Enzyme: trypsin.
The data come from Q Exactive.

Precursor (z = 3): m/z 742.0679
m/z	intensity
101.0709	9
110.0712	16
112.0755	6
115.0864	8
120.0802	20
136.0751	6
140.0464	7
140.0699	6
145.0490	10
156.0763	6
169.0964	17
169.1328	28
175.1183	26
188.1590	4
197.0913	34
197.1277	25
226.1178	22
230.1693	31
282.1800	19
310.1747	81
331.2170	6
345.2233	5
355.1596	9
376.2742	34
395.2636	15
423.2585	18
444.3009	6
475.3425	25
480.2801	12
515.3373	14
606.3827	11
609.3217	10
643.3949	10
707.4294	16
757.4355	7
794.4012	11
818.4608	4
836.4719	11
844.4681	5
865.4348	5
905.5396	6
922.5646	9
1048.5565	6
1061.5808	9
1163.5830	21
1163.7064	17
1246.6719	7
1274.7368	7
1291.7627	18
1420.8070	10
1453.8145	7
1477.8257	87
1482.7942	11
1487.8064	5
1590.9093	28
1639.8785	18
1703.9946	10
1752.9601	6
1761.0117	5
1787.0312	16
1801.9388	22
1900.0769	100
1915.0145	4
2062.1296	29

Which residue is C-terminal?
Lysine, written K.

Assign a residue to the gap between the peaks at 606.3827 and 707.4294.
Between the peaks lies a gap of 101.0467, matching threonine (T), for which the residue mass is 101.0477.

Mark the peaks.
| m/z | ion |
|---|---|
| 376.2742 | y1 +K[+229.1629] |
| 475.3425 | y2 +V |
| 606.3827 | y3 +M |
| 707.4294 | y4 +T |
| 836.4719 | y5 +E |
| 1061.5808 | y7 +PQ |
| 331.2170 | b1 +[+229.1629]-T |
| 444.3009 | b2 +L |
| 515.3373 | b3 +A |
| 643.3949 | b4 +Q |
| 757.4355 | b5 +N |
| 844.4681 | b6 +S |
| 1048.5565 | b8 +GF |
| 1163.5830 | b9 +D |
| 818.4608 | y5-H2O |
| 101.0709 | imm Q |
| 120.0802 | imm F |
| 230.1693 | intact tag |

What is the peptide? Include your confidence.
[+229.1629]-TLAQNSGFDPQETMVK[+229.1629]
Certainty: highly likely, 90%

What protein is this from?
Uncharacterized protein (NEMVEDRAFT_v1g160314, A7RLY5), residues 452 to 467.